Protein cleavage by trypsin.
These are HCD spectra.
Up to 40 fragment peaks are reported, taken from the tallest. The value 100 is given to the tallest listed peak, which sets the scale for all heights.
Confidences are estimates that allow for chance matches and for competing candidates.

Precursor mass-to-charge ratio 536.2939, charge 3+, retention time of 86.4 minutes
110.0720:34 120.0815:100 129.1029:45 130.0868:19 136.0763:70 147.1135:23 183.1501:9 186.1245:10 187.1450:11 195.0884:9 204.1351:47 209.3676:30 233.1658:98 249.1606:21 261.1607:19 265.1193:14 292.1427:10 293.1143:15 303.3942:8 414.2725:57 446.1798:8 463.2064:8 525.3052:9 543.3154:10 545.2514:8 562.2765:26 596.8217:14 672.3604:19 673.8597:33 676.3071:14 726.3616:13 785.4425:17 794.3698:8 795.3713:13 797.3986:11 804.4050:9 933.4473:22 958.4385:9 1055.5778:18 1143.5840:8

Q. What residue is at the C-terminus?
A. That is lysine (K).

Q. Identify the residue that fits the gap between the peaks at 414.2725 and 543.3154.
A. The gap equals 129.0429 and corresponds to glutamate (E), which has a residue mass of 129.0426.

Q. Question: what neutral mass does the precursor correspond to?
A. Computed: 1605.860 Da. Method: (m/z − 1.00728) × 3.

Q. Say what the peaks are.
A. 147.1135 [y1 +K]; 204.1351 [y2 +G]; 414.2725 [y4 +PI]; 543.3154 [y5 +E]; 672.3604 [y6 +E]; 785.4425 [y7 +I]; 1055.5778 [y10 +GNV]; 596.8217 [y11(2+) +H]; 673.8597 [y13(2+) +PG]; 261.1607 [b2 +IF]; 129.1029 [y1-18]; 130.0868 [y1-17]; 186.1245 [y2-18]; 525.3052 [y5-18]; 233.1658 [a2]; 195.0884 [GH internal]; 292.1427 [PGH internal]; 463.2064 [PGHGN internal]; 562.2765 [PGHGNV internal]; 110.0720 [imm(H)]; 120.0815 [imm(F)]

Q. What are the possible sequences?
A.
#1 IFPGHGNVIEEPIGK - 0.99

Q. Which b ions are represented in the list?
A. b2.

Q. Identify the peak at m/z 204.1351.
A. You are looking at y2 at m/z 204.1351, which corresponds to the last 2 residues (GK), charge 1+.

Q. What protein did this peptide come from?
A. Beta-lactamase-like protein 2 homolog (CG12375, Q9VLS9), residues 194 to 208.

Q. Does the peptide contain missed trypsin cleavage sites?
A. No, none.